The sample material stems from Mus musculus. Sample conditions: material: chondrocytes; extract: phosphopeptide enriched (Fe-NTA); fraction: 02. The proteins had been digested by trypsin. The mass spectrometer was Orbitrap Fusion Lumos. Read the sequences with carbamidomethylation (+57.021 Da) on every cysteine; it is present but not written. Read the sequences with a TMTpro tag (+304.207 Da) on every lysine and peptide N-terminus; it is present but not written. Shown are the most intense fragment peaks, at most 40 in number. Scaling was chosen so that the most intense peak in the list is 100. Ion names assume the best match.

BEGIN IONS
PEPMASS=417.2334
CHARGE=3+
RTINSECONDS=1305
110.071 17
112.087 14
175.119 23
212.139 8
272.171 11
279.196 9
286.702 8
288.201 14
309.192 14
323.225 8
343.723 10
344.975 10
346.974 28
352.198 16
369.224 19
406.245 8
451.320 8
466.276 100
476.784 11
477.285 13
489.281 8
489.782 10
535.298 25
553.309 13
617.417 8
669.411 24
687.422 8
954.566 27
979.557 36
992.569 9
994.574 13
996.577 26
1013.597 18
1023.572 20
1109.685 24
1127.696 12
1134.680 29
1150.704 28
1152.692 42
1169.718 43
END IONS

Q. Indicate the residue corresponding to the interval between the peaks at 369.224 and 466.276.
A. The gap amounts to 97.052; the matching residue is proline (P) at residue mass 97.053.

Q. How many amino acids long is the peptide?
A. The peptide is 7 residues long.

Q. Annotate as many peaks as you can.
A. 175.12 (y1 +R), 272.17 (y2 +P), 369.22 (y3 +P), 466.28 (y4 +P), 617.42 (b2 +RR), 352.20 (y3-NH3), 535.30 (y5-H3PO4), 343.72 (b3-H3PO4++), 112.09 (immonium R-NH3)

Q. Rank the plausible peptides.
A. RRS(ph)PPPR
P(correct): 0.99

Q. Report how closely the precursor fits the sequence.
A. Theory gives m/z 417.2332; the error is then +0.5 ppm.